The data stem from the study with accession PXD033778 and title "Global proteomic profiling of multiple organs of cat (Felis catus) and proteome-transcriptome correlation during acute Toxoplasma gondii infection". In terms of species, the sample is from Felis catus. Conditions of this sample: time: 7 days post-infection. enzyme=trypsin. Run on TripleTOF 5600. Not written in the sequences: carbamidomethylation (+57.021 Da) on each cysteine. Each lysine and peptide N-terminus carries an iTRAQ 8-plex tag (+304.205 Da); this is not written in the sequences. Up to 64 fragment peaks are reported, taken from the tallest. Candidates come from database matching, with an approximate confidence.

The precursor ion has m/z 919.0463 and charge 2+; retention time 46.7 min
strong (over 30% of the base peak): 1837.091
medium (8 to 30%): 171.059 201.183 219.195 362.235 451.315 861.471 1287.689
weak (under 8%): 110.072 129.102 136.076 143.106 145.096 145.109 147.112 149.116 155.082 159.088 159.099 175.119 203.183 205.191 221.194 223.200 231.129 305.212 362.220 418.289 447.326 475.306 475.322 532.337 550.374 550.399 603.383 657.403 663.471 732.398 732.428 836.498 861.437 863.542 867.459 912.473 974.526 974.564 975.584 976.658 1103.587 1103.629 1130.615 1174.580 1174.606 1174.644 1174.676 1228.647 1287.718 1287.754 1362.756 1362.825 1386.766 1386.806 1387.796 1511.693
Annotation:
- cleaved tag, 305.212
- b1+, 362.235
- a2+, 447.326
- y1+, 451.315
- b2+, 475.322
- y2+, 550.399
- b3+, 603.383
- y3+, 663.471
- b4+, 732.428
- b5+, 861.471
- y5+, 863.542
- b6+, 974.564
- y6+, 976.658
- b7+, 1103.587
- b8+, 1174.644
- b9+, 1287.718
- y9+, 1362.756
- b10+, 1386.766
- parent+, 1837.091
Peptide: GIQEEIEALVK 99%
PTMs: only the fixed ones
Molecular formula: C68[13C]14H141N19[15N]2O25
Calculated monoisotopic mass: 1836.0818 Da
Precursor error: -2.0 ppm
Share of listed intensity explained: 53%
Cleavages seen: 10 of 10
Protein: Dihydropyrimidinase-related protein 2 (DPYSL2, A0ABI7XY36)
Residues: 252-262
Species: Felis catus
Neutral mass: 1836.078 Da
Order taken from the database: none